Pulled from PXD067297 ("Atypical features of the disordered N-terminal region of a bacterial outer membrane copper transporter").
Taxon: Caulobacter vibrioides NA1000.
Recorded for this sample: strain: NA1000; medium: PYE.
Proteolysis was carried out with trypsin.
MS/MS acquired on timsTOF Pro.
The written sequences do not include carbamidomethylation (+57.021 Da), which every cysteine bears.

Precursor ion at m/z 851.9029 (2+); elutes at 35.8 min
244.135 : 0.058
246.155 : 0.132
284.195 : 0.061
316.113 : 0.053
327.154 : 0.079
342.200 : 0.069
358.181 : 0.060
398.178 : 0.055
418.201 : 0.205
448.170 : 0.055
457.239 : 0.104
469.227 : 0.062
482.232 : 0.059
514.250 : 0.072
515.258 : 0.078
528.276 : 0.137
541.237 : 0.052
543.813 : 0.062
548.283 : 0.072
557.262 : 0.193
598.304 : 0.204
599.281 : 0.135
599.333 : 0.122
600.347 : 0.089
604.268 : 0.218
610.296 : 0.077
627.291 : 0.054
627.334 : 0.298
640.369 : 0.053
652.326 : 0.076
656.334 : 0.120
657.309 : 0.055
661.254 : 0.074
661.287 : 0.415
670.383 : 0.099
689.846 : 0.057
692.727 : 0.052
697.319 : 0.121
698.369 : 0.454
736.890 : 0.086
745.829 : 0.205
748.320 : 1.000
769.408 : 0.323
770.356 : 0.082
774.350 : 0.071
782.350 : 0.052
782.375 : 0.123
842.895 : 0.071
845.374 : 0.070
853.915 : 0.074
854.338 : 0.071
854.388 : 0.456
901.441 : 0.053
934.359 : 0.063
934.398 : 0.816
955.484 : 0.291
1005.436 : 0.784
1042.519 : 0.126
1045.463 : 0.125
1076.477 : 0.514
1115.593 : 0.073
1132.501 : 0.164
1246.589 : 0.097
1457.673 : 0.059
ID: LVEDGLAAWSGGEGDAR (confident)
Chemical formula: C72H111N21O27
Share of listed intensity explained: 59%
Bond coverage: 12 of 16
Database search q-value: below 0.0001
Protein match: Heat-inducible transcription repressor HrcA (hrcA, B8GXP3)
Residues: 229-245
Species: Caulobacter vibrioides
Ions assigned: 748.320 -> y8, 934.398 -> y9, 1005.436 -> y10, 1076.477 -> y11, 698.369 -> b7, 661.287 -> y7, 769.408 -> b8, 627.334 -> b6, 955.484 -> b9, 604.268 -> y6, 418.201 -> y4, 745.829 -> y15(2+), 246.155 -> y2, 1042.519 -> b10, 1246.589 -> y13, 514.250 -> b5, 842.895 -> parent-H2O(2+), 342.200 -> b3